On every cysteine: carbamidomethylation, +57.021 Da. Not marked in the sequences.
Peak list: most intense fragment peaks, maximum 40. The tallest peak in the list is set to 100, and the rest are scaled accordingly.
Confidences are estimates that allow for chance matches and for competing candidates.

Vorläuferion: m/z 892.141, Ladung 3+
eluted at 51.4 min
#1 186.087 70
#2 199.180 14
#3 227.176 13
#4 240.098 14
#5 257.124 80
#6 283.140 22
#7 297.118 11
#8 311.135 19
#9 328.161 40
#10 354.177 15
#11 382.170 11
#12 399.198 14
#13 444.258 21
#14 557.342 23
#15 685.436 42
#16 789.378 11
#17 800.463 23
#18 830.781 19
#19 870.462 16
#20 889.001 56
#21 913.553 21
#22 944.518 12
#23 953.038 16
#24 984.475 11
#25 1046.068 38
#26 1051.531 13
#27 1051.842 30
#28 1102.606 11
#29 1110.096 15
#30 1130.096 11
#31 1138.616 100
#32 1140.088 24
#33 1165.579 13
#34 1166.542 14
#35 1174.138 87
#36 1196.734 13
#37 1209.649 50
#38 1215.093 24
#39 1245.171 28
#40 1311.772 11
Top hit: ANAAAGQWQPRPDDLAVLDKIAPTR - near certain, 99%
Mods: none
Formula: C117H188N36O36
Calculated monoisotopic mass: 2673.3987 Da
Explained intensity: 76%
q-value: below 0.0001
Protein: Oxidoreductase (FRAAL0954, Q0RS45)
Organism: Frankia alni
Neutral mass: 2673.401 Da
Peak annotations:
186.09  b2
240.10  b3-NH3
257.12  b3
311.14  b4-NH3
328.16  b4
382.17  b5-NH3
399.20  b5
444.26  y4
557.34  y5
685.44  y6
800.46  y7
889.00  y16^2
913.55  y8
944.52  y17-NH3^2
953.04  y17^2
1046.07  y18^2
1110.10  y19^2
1130.10  y20-NH3^2
1138.62  y20^2
1174.14  y21^2
1196.73  y11
1209.65  y22^2
1245.17  y23^2
1311.77  y12

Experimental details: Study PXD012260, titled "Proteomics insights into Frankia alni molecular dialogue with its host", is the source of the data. The sample originates from Frankia alni ACN14a. Sample details: strain: ACN14a. Proteins were proteolysed with trypsin. Spectra from Q Exactive.